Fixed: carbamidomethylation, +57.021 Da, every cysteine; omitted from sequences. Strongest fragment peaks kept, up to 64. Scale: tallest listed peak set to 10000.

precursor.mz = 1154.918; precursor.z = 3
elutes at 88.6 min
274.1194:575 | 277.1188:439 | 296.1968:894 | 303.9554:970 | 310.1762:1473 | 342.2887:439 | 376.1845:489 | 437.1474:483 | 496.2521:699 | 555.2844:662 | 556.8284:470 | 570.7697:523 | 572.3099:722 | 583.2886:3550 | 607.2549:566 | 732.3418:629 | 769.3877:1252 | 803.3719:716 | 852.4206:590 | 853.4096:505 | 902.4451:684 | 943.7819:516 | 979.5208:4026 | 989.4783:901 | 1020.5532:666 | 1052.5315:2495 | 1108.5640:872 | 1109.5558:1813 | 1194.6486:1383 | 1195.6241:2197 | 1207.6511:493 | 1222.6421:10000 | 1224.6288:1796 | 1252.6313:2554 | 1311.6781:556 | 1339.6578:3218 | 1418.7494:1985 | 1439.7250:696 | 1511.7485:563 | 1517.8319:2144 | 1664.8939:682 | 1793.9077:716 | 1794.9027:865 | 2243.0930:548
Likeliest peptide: (-17.03)-QLRDVQETVGLPVVFECAVSGSEPISVSWYK (prob. 99%)
Share of listed intensity explained: 74% | Cleavages seen: 15 of 30 | From protein: Titin (Ttn, A2ASS6) | Location: 8950-8980 | Precursor neutral mass: 3461.732 Da | Order not fixed by the main ion series: Q1-D4, V5-E7, T8-V9, P12-V13, E16-V19, G21-S22, P24-I25, S26-V27, S28-W29, Y30-K31
Peak annotations:
274.1194:575 = internal SW | 277.1188:439 = internal FE | 296.1968:894 = internal PVV | 303.9554:970 = none | 310.1762:1473 = y2 | 342.2887:439 = none | 376.1845:489 = internal VFE | 437.1474:483 = internal FEC | 496.2521:699 = b4 | 555.2844:662 = b10++ | 556.8284:470 = none | 570.7697:523 = none | 572.3099:722 = internal PVVFE | 583.2886:3550 = y4 | 607.2549:566 = none | 732.3418:629 = internal PVVFEC | 769.3877:1252 = y6 | 803.3719:716 = none | 852.4206:590 = b7 | 853.4096:505 = none | 902.4451:684 = none | 943.7819:516 = none | 979.5208:4026 = y8 | 989.4783:901 = none | 1020.5532:666 = none | 1052.5315:2495 = b9 | 1108.5640:872 = y9 | 1109.5558:1813 = b10 | 1194.6486:1383 = a11 | 1195.6241:2197 = none | 1207.6511:493 = none | 1222.6421:10000 = b11 | 1224.6288:1796 = none | 1252.6313:2554 = y11 | 1311.6781:556 = none | 1339.6578:3218 = y12 | 1418.7494:1985 = b13 | 1439.7250:696 = none | 1511.7485:563 = none | 1517.8319:2144 = b14 | 1664.8939:682 = b15 | 1793.9077:716 = none | 1794.9027:865 = none | 2243.0930:548 = none

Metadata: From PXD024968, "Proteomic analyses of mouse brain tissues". organism=Mus musculus. Enzyme: trypsin. The spectra come from Q Exactive HF, and fragmentation was by HCD.